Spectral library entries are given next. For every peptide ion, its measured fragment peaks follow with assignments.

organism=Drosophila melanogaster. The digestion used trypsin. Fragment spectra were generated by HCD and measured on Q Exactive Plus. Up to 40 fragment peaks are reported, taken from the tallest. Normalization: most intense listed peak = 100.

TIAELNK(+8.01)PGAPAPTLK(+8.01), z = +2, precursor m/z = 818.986
129.103 9
137.117 16 y(1)-H2O
155.127 11 y(1)
187.144 29 a(2)
201.087 8 internal AE
202.083 6
215.139 22 b(2)
251.160 9 internal NK(+8.01)
252.109 5
268.211 7 y(2)
286.176 13 b(3)
314.171 8 internal IAE
333.123 9
364.244 5 internal LNK(+8.01)
397.209 7 b(4)-H2O
415.219 24 b(4)
466.312 27 y(4)
510.293 8 b(5)-H2O
528.303 12 b(5)
611.879 8 y(12)²⁺
634.402 19 y(6)
642.346 7 b(6)
653.821 6
676.404 8 y(13)²⁺
711.918 31 y(14)²⁺
778.456 7 b(7)
796.885 7
809.981 9 parent-H2O²⁺
810.477 12 parent-NH3²⁺
858.512 5
859.513 100 y(9)
995.621 14 y(10)
1003.567 7 b(10)
1109.666 22 y(11)
1171.657 10 b(12)
1222.751 11 y(12)
1242.637 6
1306.635 19
1351.791 5 y(13)
1422.830 10 y(14)
Certainty: 99%

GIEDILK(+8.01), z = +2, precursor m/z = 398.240
69.485 2
70.066 2
72.082 3
75.056 7
84.081 2
86.097 30 imm L/I
90.095 2
102.055 2 imm E
110.072 2
120.081 2
128.107 4
129.102 2
137.104 3
137.117 4 y(1)-H2O
143.118 100 a(2)
155.070 1
155.127 10 y(1)
156.081 15
171.113 19 b(2)
174.092 4
183.092 1
185.127 2
199.180 1
201.102 2
245.077 2 internal ED
268.211 9 y(2)
312.156 2
340.151 2 internal IED-H2O
358.161 9 internal IED
369.728 2 y(6)²⁺
381.296 4 y(3)
390.207 5
455.261 2
471.245 2 internal IEDI
496.322 5 y(4)
498.293 2
569.329 3
607.354 5 y(5)-H2O
624.331 7
625.366 31 y(5)
Certainty: 99%

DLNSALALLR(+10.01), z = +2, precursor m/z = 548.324
84.045 5
84.082 4
86.097 100 imm L/I
87.056 5 imm N
88.040 3 a(1)
90.095 4
110.072 5
120.081 9
129.103 7
136.076 5
137.117 6
147.113 4
155.127 4
157.134 10
159.113 7
171.113 5
183.150 3
185.128 17 y(1)
199.181 6
200.140 3 internal LN-CO
201.124 30 a(2)
211.144 4
228.134 5 internal LN
229.119 10 b(2)
276.102 4
298.212 5 y(2)
411.296 3 y(3)
482.333 10 y(4)
571.336 3
595.417 11 y(5)
602.362 3
616.853 6
650.821 3
666.455 8 y(6)
673.397 10
729.937 6
753.486 9 y(7)
867.529 14 y(8)
876.529 3
1005.570 4
Certainty: 99%

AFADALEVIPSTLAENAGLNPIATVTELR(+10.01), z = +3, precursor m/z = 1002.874
298.211 11 y(2)
405.177 8 b(4)
470.262 5 internal PSTLA
476.214 9 b(5)
505.300 12 y(9)²⁺
528.302 14 y(4)
589.298 13 b(6)
599.305 13 internal PSTLAE
627.371 9 y(5)
712.388 6
713.342 7
718.340 19 b(7)
728.418 20 y(6)
746.372 6
783.425 5
784.379 12
799.456 24 y(7)
817.409 40 b(8)
824.379 5
841.401 6
859.457 5
897.468 6
912.550 5
930.493 29 b(9)
954.489 9
1008.591 6
1009.592 100 y(9)
1030.551 10 y(20)-NH3²⁺
1039.062 25 y(20)²⁺
1051.506 5
1068.531 17
1095.604 8 y(21)²⁺
1123.634 57 y(10)
1181.616 5
1236.719 9 y(11)
1293.741 39 y(12)
1364.779 10 y(13)
1478.822 9 y(14)
1607.863 6 y(15)
1678.901 5 y(16)
Certainty: 99%

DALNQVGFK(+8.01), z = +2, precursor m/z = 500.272
70.066 17
72.082 21 imm V
84.045 5 imm Q-NH3
84.081 7
86.097 100 imm L/I
88.040 10 a(1)
101.072 5 imm Q
102.055 5
110.072 6
120.081 21 imm F
128.107 7
129.102 10
136.076 10
137.117 8 y(1)-H2O
147.113 5
155.127 10 y(1)
159.077 38 a(2)
183.149 6
187.072 36 b(2)
195.150 8
201.124 6
228.134 6 internal LN
249.124 12
277.119 9
300.156 5 b(3)
359.217 16 y(3)
372.680 8
407.239 7 y(7)²⁺
458.286 9 y(4)
466.585 13
466.919 9
467.253 6
586.346 6 y(5)
594.305 7
624.292 6
683.363 5 y(6)-NH3
700.387 41 y(6)
723.359 8
744.353 8
813.471 21 y(7)
Certainty: 99%